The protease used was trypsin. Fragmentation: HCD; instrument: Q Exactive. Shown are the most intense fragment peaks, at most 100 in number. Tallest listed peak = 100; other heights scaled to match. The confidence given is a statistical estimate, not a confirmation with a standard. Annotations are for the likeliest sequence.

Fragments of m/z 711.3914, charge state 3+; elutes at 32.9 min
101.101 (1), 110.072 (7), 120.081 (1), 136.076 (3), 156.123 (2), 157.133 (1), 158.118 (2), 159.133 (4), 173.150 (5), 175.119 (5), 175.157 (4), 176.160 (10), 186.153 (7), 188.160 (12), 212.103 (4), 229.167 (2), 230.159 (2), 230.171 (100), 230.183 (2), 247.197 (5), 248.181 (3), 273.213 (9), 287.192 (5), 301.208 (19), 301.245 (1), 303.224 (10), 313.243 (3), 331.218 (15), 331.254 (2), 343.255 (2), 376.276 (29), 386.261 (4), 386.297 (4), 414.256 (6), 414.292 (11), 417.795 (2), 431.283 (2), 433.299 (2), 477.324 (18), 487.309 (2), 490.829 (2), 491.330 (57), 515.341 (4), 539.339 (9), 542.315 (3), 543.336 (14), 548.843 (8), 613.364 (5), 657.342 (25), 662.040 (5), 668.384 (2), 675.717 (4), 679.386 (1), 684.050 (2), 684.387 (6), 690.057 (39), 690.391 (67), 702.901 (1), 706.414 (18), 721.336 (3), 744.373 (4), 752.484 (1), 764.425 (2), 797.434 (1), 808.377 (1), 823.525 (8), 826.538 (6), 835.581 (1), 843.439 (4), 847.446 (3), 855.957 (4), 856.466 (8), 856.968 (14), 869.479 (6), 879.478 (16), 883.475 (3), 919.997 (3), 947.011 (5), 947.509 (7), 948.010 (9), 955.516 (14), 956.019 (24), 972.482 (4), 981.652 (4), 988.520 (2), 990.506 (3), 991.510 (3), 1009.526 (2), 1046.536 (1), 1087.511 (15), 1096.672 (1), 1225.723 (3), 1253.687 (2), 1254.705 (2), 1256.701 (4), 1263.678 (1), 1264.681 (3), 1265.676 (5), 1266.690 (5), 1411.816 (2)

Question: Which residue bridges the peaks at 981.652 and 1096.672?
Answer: Observed 115.020, residue mass 115.027, matched to aspartate (D).

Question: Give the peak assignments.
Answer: 376.276: y_1; 477.324: y_2; 417.795: y_3^2; 981.652: y_4; 491.330: y_4^2; 1096.672: y_5; 548.843: y_5^2; 1225.723: y_6; 613.364: y_6^2; 1411.816: y_8; 706.414: y_8^2; 331.218: b_1; 721.336: b_4; 808.377: b_5; 230.159: y_2-H2O^2; 414.256: b_2-CH4SO; 542.315: b_3-CH4SO; 657.342: b_4-CH4SO; 744.373: b_5-CH4SO; 843.439: b_6-CH4SO; 972.482: b_7-CH4SO; 1087.511: b_8-CH4SO; 303.224: a_1; 690.057: precursor-CH4SO^3; 120.081: F immonium; 230.171: tag ion; 690.391: precursor-CH4SO^3 isotope

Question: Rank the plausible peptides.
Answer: [TMT6plex]-TM[Oxidation]QDSVEDFK[TMT6plex]TK[TMT6plex]
ID confidence: 0.99
Also possible: n/a